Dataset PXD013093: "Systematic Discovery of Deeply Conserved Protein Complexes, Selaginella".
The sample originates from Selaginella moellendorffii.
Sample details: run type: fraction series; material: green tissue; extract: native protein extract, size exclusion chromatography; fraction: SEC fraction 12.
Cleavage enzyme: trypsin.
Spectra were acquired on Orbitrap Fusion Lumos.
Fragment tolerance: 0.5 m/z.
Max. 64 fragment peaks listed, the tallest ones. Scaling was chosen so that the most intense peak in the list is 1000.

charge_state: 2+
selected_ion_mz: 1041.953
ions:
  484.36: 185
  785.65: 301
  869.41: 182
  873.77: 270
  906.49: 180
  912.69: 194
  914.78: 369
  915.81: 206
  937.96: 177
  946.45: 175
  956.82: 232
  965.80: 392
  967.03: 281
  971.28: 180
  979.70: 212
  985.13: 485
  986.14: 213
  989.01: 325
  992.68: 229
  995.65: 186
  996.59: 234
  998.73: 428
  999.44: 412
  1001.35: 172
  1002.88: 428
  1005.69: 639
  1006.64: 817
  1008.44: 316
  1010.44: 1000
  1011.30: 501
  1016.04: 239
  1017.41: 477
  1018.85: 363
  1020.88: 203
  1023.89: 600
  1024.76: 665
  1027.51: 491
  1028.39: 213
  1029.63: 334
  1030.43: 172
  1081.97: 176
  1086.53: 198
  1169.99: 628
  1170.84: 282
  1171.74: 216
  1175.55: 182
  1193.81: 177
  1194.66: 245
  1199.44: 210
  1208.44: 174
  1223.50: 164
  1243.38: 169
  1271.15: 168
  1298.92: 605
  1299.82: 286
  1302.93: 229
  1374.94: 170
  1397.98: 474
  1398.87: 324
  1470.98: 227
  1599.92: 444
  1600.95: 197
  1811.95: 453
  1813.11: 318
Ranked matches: {"YDLFM[+15.9949]VEEPNSEEPDPR": "90%"}
Theoretical neutral mass: 2081.8888 Da
Explained intensity: 26%
Bond coverage: 6 of 16
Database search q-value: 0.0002
Taxon: Selaginella moellendorffii
Fragment assignments:
484.36	y4
785.65	b6
914.78	b7
915.81	b7 M+1
1169.99	y10
1170.84	y10 M+1
1298.92	y11
1299.82	y11 M+1
1397.98	y12
1398.87	y12 M+1
1470.98	b12
1599.92	b13
1600.95	b13 M+1
1811.95	b15
1813.11	b15 M+1